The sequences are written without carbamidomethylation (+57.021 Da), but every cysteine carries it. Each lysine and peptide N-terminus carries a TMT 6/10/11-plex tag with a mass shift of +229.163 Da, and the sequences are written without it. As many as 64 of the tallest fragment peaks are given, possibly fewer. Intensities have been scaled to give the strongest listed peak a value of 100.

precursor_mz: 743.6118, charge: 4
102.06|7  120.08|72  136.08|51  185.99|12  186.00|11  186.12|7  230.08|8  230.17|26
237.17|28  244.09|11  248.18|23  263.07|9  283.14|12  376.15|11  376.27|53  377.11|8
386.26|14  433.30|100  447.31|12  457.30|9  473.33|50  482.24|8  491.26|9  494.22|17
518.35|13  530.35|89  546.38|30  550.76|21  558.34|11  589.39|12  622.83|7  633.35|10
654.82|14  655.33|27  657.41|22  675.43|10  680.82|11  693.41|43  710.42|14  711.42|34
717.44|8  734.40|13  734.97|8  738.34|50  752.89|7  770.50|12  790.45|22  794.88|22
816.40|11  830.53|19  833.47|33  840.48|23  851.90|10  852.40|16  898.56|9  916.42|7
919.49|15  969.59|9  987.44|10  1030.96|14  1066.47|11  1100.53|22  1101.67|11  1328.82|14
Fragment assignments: 376.27 is y(1) +K; 473.33 is y(2) +P; 237.17 is y(2)^2+; 530.35 is y(3) +G; 693.41 is y(4) +Y; 840.48 is y(5) +F; 987.44 is b(7); 494.22 is b(7)^2+; 1100.53 is b(8) +L; 550.76 is b(8)^2+; 680.82 is b(10)^2+ +PY; 738.34 is b(11)^2+ +D; 794.88 is b(12)^2+ +I; 851.90 is b(13)^2+ +N; 916.42 is b(14)^2+ +E; 1030.96 is b(17)^2+ +GDG; 1066.47 is b(18)^2+ +A; 230.08 is int GDG; 244.09 is int NE; 376.15 is int PYD; 102.06 is immonium E; 120.08 is immonium F; 136.08 is immonium Y; 230.17 is whole tag; 852.40 is b(13)^2+ iso1
Call: SAMESHDLPYDINEGDGAFYGPK - 0.99
Theoretical neutral mass: 2970.4111 Da; Explained intensity: 52%; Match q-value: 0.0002; From protein: Threonine--tRNA ligase (thrS, A0ABX6NJM7); Order not shown by the fragments: S1-D7, P9-Y10, G15-G17
Likely also present: GVATVLQAAAK/2 at m/z 743.97, with 386.26 is b(2); 447.31 is y(2); 457.30 is b(3); 518.35 is y(3); 558.34 is b(4); 589.39 is y(4); 657.41 is b(5); 717.44 is y(5); 770.50 is b(6); 830.53 is y(6); 898.56 is b(7); 969.59 is b(8)

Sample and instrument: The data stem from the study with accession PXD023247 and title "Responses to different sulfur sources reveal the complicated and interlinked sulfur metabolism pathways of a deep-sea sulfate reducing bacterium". Source organism: Oceanidesulfovibrio marinus. Recorded for this sample: run type: fraction series; strain: CS1; material: cells. Digestion protease: trypsin. These are HCD spectra acquired on Q Exactive Plus.